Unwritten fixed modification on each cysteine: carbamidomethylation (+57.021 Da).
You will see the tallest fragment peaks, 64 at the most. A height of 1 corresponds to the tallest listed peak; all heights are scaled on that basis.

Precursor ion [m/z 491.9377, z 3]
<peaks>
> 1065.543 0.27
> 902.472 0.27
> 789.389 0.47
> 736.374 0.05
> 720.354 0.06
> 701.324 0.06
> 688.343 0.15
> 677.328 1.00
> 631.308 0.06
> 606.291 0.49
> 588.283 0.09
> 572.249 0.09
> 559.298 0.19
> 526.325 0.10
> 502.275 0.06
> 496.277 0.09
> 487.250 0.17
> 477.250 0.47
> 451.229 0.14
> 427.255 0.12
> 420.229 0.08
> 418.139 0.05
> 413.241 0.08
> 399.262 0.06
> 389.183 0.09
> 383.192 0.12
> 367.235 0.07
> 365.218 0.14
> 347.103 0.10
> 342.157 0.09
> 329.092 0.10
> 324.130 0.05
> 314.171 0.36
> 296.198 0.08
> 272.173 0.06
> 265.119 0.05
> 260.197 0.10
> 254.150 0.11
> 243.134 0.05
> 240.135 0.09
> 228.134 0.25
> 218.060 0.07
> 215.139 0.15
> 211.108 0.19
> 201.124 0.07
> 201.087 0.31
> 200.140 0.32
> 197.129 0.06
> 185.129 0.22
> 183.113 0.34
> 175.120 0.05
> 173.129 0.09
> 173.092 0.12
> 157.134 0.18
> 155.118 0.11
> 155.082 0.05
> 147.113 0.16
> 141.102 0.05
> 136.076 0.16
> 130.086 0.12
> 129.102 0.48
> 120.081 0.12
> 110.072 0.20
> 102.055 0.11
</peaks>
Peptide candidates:
#1 LAEIVASIAEGCLK 0.99
Monoisotopic mass: 1472.7909 Da | Mass error: +0.3 ppm | Explained intensity: 43% | Protein match: Phosphoribosylformylglycinamidine cyclo-ligase (purM, A0A0B7GSA3) | Observed mass: 1472.791 Da | Stretches of unproven order: L1-A2, A6-I8
Annotation:
ion	m/z
y1	147.113
y2	260.197
y3	420.229
y4	477.250
y5	606.291
y6	677.328
b2	185.129
b3	314.171
b4	427.255
b5	526.325
y1-H2O	129.102
y1-NH3	130.086
y5-H2O	588.283
a2	157.134
a4	399.262
internal EGC-H2O	329.092
internal EGC	347.103
internal AEIV	413.241
internal AEGC	418.139
immonium E	102.055

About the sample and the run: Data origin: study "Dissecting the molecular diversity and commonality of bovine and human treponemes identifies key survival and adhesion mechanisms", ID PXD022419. Recorded for this sample: organism: Treponema phagedenis; material: cell pellet. Cleaved with trypsin. The instrument used was Q Exactive.